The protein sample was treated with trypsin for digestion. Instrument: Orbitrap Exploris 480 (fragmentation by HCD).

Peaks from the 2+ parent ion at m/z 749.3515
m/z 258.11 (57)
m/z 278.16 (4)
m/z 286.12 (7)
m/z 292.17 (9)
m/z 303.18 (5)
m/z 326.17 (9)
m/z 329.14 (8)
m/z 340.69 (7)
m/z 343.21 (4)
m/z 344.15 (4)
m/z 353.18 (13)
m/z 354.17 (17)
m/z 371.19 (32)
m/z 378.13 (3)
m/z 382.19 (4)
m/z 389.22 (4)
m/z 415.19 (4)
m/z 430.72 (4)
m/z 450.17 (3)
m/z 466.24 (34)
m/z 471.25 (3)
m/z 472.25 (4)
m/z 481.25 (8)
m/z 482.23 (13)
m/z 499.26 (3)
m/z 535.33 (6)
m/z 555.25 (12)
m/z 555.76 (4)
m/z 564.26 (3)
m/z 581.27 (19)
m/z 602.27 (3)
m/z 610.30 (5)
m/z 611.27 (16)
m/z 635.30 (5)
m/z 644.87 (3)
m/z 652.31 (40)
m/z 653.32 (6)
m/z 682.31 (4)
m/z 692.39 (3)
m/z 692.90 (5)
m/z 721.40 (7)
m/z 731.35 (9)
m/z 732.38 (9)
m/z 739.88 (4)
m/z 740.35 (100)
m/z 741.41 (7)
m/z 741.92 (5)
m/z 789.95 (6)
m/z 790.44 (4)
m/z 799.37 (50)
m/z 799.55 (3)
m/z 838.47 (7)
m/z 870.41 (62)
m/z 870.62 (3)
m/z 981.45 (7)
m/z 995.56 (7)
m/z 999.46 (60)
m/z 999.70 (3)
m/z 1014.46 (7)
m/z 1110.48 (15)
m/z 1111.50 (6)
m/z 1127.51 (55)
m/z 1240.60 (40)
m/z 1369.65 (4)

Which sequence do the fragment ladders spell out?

In neutral form, the 2+ precursor at m/z 749.3515 has a mass of 1496.688 Da.

We read the y series from the C-terminus, starting from water plus a proton (19.018):
y2 303.18: +284.16 = a gap that may be Q + R (this step gives no order)
y3 466.24: +163.06 = Y
y4 581.27: +115.03 = D
y5 652.31: +71.04 = A
y6 799.37: +147.06 = F
y7 870.41: +71.04 = A
y8 999.46: +129.05 = E
y9 1127.51: +128.05 = Q
y10 1240.60: +113.09 = L/I
y11 1369.65: +129.05 = E
Delta (MH+ - last y): 128.05 = Q

b ladder, read from the N-terminal end, beginning with a proton (1.007):
b2 258.11: +257.10 = a gap that may be A + W, or C(+57.02) + P, or E + Q (this step gives no order)
b3 371.19: +113.08 = L/I

These steps get as far as QELQEAFADY<gap 284.16>, leaving the gaps open. Mass does not tell L from I, so L stands for either.

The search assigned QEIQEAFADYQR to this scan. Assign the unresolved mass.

284.16 Da is QR, whose residues add up to 284.160.
Whole peptide: calculated 1496.690 Da, measured 1496.688.

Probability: 99%
Peak assignments: 303.18 (y(2)), 466.24 (y(3)), 581.27 (y(4)), 652.31 (y(5)), 799.37 (y(6)), 870.41 (y(7)), 999.46 (y(8)), 1127.51 (y(9)), 564.26 (y(9)++), 1240.60 (y(10)), 1369.65 (y(11)), 258.11 (b(2)), 371.19 (b(3)), 981.45 (y(8)-H2O), 1110.48 (y(9)-NH3), 555.25 (y(9)-H2O++), 353.18 (b(3)-H2O), 354.17 (b(3)-NH3), 481.25 (b(4)-H2O), 482.23 (b(4)-NH3), 611.27 (b(5)-NH3), 682.31 (b(6)-NH3), 1014.46 (b(9)-H2O), 740.35 (parent-H2O++), 329.14 (int(QEA))